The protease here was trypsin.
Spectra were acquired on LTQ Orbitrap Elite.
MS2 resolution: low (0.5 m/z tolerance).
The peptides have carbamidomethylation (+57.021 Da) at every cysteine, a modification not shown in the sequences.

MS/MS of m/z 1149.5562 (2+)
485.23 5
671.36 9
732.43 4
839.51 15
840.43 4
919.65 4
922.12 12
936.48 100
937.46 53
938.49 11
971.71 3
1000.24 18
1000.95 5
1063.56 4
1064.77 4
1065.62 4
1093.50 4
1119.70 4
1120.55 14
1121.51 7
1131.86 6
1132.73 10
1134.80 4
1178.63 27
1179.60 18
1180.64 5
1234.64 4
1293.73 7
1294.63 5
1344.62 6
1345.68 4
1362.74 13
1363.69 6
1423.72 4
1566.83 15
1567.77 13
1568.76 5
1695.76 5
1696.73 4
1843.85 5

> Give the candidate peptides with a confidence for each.
#1 LWGVFEGSEDNKPPAWFYR (0.99)

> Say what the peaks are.
485.23: y3
671.36: y4
732.43: b6
839.51: y6
840.43: y6 13C
922.12: y15^2+
936.48: y7
937.46: y7 13C
971.71: y16^2+
1000.24: y17^2+
1064.77: y8
1093.50: y18^2+
1120.55: b10
1121.51: b10 13C
1178.63: y9
1179.60: y9 13C
1234.64: b11
1293.73: y10
1294.63: y10 13C
1344.62: b12-H2O
1362.74: b12
1363.69: b12 13C
1566.83: y13
1567.77: y13 13C
1695.76: y14
1696.73: y14 13C

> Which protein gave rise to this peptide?
Uncharacterized protein (Tb08.28L1.320, Q57YY3), residues 123 to 141.

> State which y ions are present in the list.
y3, y4, y6, y7, y8, y9, y10, y13, y14, y15, y16, y17 and y18.